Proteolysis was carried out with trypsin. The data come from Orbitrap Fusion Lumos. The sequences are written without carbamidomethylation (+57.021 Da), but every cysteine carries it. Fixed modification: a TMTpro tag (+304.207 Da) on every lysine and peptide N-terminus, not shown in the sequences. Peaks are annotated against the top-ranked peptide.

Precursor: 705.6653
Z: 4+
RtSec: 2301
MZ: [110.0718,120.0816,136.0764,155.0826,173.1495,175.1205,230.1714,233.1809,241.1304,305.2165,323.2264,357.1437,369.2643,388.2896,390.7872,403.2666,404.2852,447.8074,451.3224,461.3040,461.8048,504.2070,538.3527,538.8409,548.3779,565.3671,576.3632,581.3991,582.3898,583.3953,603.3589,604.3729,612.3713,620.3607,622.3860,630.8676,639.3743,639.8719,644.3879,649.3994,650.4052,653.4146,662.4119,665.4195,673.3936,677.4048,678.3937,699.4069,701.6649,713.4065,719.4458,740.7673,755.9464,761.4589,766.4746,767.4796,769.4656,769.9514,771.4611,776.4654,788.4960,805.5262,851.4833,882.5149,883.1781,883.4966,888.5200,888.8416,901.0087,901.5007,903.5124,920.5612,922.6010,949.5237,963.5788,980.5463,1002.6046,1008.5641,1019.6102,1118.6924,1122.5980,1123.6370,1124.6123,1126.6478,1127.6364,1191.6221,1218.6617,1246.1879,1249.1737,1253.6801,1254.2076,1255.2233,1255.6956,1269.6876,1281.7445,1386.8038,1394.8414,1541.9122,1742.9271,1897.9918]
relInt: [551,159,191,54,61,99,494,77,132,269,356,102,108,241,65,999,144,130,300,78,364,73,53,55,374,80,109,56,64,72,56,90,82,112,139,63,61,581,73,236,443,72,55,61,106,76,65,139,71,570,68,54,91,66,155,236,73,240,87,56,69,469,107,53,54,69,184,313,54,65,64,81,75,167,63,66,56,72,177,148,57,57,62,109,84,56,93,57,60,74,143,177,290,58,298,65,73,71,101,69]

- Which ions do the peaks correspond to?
  m/z 451.3224: y1+
m/z 548.3779: y2+
m/z 805.5262: y4+
m/z 403.2666: y4++
m/z 920.5612: y5+
m/z 1118.6924: y7+
m/z 1281.7445: y8+
m/z 1394.8414: y9+
m/z 1541.9122: y10+
m/z 771.4611: y10++
m/z 949.5237: y14++
m/z 369.2643: b1++
m/z 922.6010: b3+
m/z 461.8048: b3++
m/z 538.8409: b5++
m/z 639.8719: b7++
m/z 713.4065: b8++
m/z 769.9514: b9++
m/z 851.4833: b10++
m/z 901.0087: b11++
m/z 788.4960: y4-NH3+
m/z 1002.6046: y6-NH3+
m/z 630.8676: b7-H2O++
m/z 1127.6364: b15-H2O++
m/z 155.0826: internal PG
m/z 357.1437: internal PGSD
m/z 120.0816: Imm-F
m/z 136.0764: Imm-Y
m/z 305.2165: intact tag

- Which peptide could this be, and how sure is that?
  KANPGSDFIYVVDTRPK [near certain]